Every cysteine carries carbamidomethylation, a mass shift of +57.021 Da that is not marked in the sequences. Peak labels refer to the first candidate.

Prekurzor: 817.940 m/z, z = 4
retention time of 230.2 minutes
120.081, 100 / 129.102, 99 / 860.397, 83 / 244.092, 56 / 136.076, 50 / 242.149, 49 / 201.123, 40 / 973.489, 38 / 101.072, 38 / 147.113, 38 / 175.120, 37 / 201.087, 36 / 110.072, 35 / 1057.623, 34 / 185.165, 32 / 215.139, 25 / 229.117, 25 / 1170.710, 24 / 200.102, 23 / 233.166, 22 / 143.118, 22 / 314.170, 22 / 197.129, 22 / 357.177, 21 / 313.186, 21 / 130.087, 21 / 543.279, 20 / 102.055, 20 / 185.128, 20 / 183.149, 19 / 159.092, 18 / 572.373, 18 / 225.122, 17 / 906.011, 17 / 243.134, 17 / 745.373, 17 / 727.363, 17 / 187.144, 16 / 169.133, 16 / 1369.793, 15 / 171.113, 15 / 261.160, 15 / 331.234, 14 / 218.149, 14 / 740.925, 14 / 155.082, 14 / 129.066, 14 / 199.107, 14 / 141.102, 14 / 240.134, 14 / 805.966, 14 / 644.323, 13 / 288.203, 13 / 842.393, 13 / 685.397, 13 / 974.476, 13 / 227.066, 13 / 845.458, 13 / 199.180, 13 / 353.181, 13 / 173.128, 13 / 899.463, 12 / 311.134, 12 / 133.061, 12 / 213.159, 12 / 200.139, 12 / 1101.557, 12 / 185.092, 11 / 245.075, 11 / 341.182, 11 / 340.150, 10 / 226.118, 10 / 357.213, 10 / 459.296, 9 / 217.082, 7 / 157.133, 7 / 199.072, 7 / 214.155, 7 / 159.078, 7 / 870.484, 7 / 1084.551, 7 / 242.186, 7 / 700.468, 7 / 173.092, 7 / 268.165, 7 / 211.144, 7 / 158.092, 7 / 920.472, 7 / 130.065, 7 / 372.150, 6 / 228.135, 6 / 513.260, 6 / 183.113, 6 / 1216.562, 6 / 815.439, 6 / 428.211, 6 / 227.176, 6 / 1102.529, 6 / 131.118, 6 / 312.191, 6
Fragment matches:
147.113: y1
218.149: y2
331.234: y3
459.296: y4
572.373: y5
700.468: y6
1057.623: y9
1170.710: y10
1369.793: y12
685.397: y12²⁺
805.966: y14²⁺
870.484: y15²⁺
906.011: y16²⁺
242.186: b2
357.213: b3
543.279: b5
644.323: b6
745.373: b7
860.397: b8
973.489: b9
1101.557: b10
1216.562: b11
899.463: b24³⁺
129.102: y1-H2O
130.087: y1-NH3
200.139: y2-H2O
201.123: y2-NH3
740.925: y13-NH3²⁺
199.107: b4-NH3²⁺
727.363: b7-H2O
842.393: b8-H2O
313.186: int(QIA)
314.170: int(IAE)
357.177: int(DLQ)
372.150: int(QDQ)
428.211: int(DQIA)
101.072: immonium Q
102.055: immonium E
Candidates: {"KLDGETTDLQDQIAELQAQIDELKLQLAK via the M+1 peak": "90%"}
Modified residues: none | Calculated monoisotopic mass: 3266.7246 Da | Source protein: Myosin-10 (MYH10, P35580) | Neutral mass: 3267.731 Da (M+1 peak)

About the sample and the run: Sample species: Homo sapiens. Sample conditions: material: fibroblast cells; treatment: interleukin 1-beta; extract: nuclear protein fraction; method: data-dependent LC-MS/MS, Q Exactive, label-free. The protease here was trypsin. These are HCD spectra.